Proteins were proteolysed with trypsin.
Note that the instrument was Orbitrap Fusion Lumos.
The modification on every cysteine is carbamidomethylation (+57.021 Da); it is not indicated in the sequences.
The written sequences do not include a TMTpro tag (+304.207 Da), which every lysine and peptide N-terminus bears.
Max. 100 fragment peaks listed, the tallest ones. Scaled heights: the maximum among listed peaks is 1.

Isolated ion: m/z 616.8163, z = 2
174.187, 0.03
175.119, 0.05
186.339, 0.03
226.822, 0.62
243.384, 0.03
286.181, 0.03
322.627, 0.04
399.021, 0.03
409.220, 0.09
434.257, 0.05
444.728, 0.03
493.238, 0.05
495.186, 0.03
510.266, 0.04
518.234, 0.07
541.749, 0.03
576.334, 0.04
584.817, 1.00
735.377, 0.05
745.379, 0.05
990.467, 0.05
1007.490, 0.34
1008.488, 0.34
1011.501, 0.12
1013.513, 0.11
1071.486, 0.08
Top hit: EAAM(+15.99)TYAR (probable, 90%)
Molecular formula: C46[13C]7H86N12[15N]2O17S | Monoisotopic mass: 1231.6192 Da | Bond coverage: 5 of 7 | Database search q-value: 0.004 | Order not shown by the fragments: Y6-A7
Identified fragments:
mz,ion
175.119,y1
409.220,y3
434.257,b1
493.238,y4-17
510.266,y4
576.334,b3
584.817,prec-64^2+
735.377,y7-64